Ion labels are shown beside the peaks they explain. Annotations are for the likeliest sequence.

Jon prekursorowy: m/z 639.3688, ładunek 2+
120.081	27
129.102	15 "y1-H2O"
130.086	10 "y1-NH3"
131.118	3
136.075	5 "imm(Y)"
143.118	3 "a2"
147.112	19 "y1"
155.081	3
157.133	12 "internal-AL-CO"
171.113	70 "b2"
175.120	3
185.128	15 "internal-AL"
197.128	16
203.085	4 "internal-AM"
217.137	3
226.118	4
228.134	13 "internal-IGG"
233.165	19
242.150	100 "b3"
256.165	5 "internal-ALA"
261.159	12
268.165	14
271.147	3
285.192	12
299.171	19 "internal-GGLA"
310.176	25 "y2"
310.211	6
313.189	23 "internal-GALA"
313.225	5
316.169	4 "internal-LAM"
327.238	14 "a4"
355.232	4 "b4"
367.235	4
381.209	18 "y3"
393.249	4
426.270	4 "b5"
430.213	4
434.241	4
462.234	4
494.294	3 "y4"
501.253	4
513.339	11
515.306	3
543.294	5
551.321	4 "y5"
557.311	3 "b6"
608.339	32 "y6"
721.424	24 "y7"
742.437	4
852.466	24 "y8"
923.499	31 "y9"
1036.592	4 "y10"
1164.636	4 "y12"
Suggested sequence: IGALAMIGGLAYK, 80%; else LGALAMLGGLAYK, 15%
I/L variants: identical fragment masses.

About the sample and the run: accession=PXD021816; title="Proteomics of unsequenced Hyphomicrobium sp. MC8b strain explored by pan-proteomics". Species sampled: Hyphomicrobium sp. MC8b. Experimental condition: strain: MC8b; material: cells; medium: mineral minimal medium; time: exponential phase; genome: PRJEB40967. Proteins were digested with trypsin. MS used: Q Exactive HF.